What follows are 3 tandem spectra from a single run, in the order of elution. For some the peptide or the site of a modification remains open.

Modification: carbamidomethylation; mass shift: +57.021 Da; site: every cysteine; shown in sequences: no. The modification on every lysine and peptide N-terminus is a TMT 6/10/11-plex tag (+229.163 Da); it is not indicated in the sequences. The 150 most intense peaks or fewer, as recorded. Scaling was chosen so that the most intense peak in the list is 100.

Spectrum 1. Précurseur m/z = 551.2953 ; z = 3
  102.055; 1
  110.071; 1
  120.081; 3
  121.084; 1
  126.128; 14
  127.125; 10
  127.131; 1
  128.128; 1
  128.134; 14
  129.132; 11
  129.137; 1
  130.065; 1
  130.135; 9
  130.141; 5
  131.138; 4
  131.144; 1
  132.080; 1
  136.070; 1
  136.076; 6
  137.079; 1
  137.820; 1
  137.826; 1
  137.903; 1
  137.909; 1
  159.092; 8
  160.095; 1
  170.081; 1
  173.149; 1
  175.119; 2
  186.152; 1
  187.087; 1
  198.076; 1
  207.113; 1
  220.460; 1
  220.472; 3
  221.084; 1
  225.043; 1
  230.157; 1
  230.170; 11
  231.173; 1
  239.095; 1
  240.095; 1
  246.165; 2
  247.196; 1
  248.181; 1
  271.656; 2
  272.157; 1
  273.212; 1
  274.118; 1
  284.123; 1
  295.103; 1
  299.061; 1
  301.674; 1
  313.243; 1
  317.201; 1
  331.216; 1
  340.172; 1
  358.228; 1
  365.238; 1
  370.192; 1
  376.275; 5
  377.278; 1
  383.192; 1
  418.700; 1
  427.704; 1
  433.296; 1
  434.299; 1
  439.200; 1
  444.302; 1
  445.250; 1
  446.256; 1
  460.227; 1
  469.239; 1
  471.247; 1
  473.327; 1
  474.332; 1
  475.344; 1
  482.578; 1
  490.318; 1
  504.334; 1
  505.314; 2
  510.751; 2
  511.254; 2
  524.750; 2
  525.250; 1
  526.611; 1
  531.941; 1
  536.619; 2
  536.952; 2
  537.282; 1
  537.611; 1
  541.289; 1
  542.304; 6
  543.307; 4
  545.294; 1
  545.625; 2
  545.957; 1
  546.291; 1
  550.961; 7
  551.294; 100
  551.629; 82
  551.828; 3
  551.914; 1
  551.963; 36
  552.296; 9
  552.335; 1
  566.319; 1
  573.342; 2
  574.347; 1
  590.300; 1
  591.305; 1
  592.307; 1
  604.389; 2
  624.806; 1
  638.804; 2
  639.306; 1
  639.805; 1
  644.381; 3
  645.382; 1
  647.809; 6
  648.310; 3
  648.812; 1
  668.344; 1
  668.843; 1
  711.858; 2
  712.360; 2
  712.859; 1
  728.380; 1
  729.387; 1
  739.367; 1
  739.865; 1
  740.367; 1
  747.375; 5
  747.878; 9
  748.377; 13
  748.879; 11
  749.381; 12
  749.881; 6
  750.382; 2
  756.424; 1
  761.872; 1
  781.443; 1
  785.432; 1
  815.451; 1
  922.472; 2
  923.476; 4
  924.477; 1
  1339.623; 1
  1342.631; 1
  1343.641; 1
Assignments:
mz,ion
175.12,y1
445.25,y4
542.30,y5
271.66,y5²⁺
728.38,y6
331.22,b1
444.30,b2
573.34,b3
644.38,b4
922.47,b6
102.06,imm E
136.08,imm Y
159.09,imm W
230.17,cleaved tag
126.13,reporter ion
127.13,reporter ion
127.13,reporter ion
128.13,reporter ion
128.13,reporter ion
129.13,reporter ion
129.14,reporter ion
130.14,reporter ion
130.14,reporter ion
131.14,reporter ion
131.14,reporter ion
137.08,imm Y+i
160.10,imm W+i
231.17,cleaved tag+i
272.16,y5²⁺+i
446.26,y4+i
543.31,y5+i
574.35,b3+i
645.38,b4+i
729.39,y6+i
923.48,b6+i
924.48,b6+2i
Leading candidate: TLEAYDWPGNVR as its M+2 isotope
How sure: strong
Modified residues: only the fixed ones
Monoisotopic mass: 1648.8412 Da

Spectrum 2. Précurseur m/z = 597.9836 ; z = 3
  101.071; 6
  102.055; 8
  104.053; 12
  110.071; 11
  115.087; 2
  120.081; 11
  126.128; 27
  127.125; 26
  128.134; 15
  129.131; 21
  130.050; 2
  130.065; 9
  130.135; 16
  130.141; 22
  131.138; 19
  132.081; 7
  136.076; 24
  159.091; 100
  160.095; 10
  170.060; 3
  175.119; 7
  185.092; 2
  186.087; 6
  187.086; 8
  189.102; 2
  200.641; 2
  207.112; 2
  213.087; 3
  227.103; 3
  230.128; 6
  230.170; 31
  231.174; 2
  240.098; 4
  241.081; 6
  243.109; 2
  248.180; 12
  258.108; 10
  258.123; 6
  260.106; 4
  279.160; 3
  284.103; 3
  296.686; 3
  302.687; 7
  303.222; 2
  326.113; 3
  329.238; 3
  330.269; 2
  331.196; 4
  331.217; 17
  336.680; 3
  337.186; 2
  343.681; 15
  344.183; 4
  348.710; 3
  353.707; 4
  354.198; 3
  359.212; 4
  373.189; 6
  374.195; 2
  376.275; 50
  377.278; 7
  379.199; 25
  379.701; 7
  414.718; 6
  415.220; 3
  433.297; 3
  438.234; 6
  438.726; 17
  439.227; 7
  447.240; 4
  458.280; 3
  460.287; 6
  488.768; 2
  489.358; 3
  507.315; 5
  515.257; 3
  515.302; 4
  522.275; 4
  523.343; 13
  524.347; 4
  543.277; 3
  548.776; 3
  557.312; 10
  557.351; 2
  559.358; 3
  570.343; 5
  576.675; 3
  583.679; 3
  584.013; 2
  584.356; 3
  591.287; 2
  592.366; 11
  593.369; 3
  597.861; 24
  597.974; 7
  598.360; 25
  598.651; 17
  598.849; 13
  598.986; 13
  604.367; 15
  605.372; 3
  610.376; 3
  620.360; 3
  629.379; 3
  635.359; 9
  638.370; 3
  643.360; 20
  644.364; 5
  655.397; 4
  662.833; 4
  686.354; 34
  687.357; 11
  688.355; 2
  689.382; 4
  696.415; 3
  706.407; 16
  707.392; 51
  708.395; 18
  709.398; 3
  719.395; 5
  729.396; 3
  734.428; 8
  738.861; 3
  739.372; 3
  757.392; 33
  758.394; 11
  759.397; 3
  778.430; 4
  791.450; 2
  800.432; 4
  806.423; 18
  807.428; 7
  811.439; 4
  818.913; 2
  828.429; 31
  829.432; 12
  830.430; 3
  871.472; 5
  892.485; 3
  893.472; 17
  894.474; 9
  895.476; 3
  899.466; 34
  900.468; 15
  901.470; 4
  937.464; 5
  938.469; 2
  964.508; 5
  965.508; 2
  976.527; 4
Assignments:
mz,ion
376.28,y1
523.34,y2
610.38,y3
707.39,y4
354.20,y4²⁺
893.47,y5
447.24,y5²⁺
964.51,y6
331.22,b1
557.31,b3
686.35,b4
757.39,b5
828.43,b6
899.47,b7
592.37,y3-H2O
296.69,y3-H2O²⁺
689.38,y4-H2O
438.23,y5-H2O²⁺
438.73,y5-NH3²⁺
303.22,a1
729.40,a5
800.43,a6
871.47,a7
227.10,internal-PE
230.13,internal-AW-CO
258.12,internal-AW
284.10,internal-WN[Ammonia-loss]
102.06,imm E
120.08,imm F
159.09,imm W
230.17,cleaved tag
126.13,reporter ion
127.13,reporter ion
128.13,reporter ion
129.13,reporter ion
130.14,reporter ion
130.14,reporter ion
131.14,reporter ion
160.10,imm W+i
231.17,cleaved tag+i
377.28,y1+i
439.23,y5-NH3²⁺+i
524.35,y2+i
593.37,y3-H2O+i
687.36,b4+i
688.36,b4+2i
708.40,y4+i
709.40,y4+2i
758.39,b5+i
759.40,b5+2i
829.43,b6+i
830.43,b6+2i
894.47,y5+i
895.48,y5+2i
900.47,b7+i
901.47,b7+2i
965.51,y6+i
Leading candidate: TPEEAAAWN[Ammonia-loss]SFK
How sure: moderate

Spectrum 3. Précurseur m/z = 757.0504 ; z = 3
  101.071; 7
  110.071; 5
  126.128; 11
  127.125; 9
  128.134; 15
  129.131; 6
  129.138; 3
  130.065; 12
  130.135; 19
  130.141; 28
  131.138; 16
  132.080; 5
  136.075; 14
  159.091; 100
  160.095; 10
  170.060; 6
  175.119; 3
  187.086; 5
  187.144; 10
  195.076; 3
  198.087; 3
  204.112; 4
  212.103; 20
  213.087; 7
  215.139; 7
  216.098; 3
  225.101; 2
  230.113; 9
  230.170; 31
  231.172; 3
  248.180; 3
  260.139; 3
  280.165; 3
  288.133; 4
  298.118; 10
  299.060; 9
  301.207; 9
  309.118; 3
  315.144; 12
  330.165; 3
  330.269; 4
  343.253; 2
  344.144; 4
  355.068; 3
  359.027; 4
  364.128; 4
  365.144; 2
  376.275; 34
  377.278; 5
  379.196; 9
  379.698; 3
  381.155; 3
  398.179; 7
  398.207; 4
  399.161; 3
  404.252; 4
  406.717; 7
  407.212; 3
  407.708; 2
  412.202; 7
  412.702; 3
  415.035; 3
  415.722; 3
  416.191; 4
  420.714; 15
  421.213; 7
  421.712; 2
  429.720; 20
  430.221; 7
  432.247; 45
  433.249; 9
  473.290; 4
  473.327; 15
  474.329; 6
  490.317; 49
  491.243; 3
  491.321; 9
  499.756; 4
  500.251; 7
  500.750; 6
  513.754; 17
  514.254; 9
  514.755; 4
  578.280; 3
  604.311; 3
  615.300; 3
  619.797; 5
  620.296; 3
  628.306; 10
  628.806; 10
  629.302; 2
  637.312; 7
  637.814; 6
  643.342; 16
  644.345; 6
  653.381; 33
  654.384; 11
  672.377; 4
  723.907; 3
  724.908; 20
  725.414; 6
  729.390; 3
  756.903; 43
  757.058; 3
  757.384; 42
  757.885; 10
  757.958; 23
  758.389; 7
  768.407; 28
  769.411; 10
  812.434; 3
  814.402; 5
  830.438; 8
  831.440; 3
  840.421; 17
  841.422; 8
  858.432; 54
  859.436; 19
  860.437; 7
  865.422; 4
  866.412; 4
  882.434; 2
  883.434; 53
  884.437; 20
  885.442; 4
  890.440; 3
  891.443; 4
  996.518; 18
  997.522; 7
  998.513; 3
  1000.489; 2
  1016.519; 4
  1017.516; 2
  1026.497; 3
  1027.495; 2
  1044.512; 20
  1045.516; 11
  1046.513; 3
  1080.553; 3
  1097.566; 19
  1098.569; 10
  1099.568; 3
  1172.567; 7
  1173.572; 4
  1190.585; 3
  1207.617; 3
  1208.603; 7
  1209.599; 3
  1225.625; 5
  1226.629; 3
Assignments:
mz,ion
376.28,y1
490.32,y2
653.38,y3
768.41,y4
883.43,y5
996.52,y6
1097.57,y7
1225.63,y8
301.21,b1
432.25,b2
643.34,b4
858.43,b6
1044.51,b7
1172.57,b8
473.29,y2-NH3
865.42,y5-H2O
866.41,y5-NH3
1207.62,y8-H2O
1208.60,y8-NH3
604.31,y8-H2O²⁺
840.42,b6-H2O
1026.50,b7-H2O
404.25,a2
830.44,a6
1016.52,a7
187.14,internal-TL-CO
198.09,internal-NT-H2O
212.10,internal-PN
215.14,internal-TL
216.10,internal-NT
230.11,internal-QT
260.14,internal-TW-CO
288.13,internal-TW
315.14,internal-WQ
330.17,internal-TLD
344.14,internal-LDD
398.18,internal-TWQ-H2O
416.19,internal-TWQ
101.07,imm Q
136.08,imm Y
159.09,imm W
230.17,cleaved tag
126.13,reporter ion
127.13,reporter ion
128.13,reporter ion
129.13,reporter ion
129.14,reporter ion
130.14,reporter ion
130.14,reporter ion
131.14,reporter ion
160.10,imm W+i
231.17,cleaved tag+i
377.28,y1+i
433.25,b2+i
491.32,y2+i
644.35,b4+i
654.38,y3+i
769.41,y4+i
831.44,a6+i
841.42,b6-H2O+i
859.44,b6+i
860.44,b6+2i
884.44,y5+i
885.44,y5+2i
997.52,y6+i
1017.52,a7+i
1027.50,b7-H2O+i
1045.52,b7+i
1046.51,b7+2i
1098.57,y7+i
1099.57,y7+2i
1173.57,b8+i
1209.60,y8-NH3+i
1226.63,y8+i
Leading candidate: AMPNNTWQTLDDYNK
How sure: very strong
Modified residues: only the fixed ones
Monoisotopic mass: 2268.1251 Da

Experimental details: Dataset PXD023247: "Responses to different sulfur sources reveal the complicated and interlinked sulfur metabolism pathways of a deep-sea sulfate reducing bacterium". The specimen is from Oceanidesulfovibrio marinus. The sample: run type: fraction series; strain: CS1; material: cells. Protease: trypsin. The instrument in this experiment was Q Exactive Plus; ions were fragmented by HCD.